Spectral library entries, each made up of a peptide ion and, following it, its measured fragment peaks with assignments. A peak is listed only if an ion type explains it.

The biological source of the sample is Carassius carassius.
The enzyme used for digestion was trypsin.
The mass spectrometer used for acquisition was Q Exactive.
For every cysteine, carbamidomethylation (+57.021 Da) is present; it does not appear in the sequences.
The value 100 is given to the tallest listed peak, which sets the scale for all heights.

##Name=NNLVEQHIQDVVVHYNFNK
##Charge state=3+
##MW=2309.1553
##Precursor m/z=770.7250
# mz	I(rel) (%)	Annotation
212.067	39	b2-NH3
229.093	79	b2
325.150	14	b3-NH3
342.178	53	b3
395.167	10	int. EQH
522.265	12	y4
685.331	36	y5
822.384	55	y6
921.460	54	y7
935.473	17	y15(2+)
984.999	11	y16(2+)
1234.623	25	y10
1612.808	29	y13
1968.990	100	y16
Probability: 99%

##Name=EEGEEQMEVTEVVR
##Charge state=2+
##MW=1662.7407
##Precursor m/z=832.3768
# mz	I(rel) (%)	Annotation
175.119	11	y1
187.071	23	int. EG
241.082	15	b2-H2O
259.091	5	b2
274.187	7	y2
298.104	12	b3-H2O
316.114	11	b3
373.255	7	y3
427.146	8	b4-H2O
445.157	4	b4
502.298	7	y4
556.190	6	b5-H2O
603.345	48	y5
702.412	41	y6
962.499	100	y8
1090.551	60	y9
1219.605	37	y10
1405.668	8	y12
Probability: 99%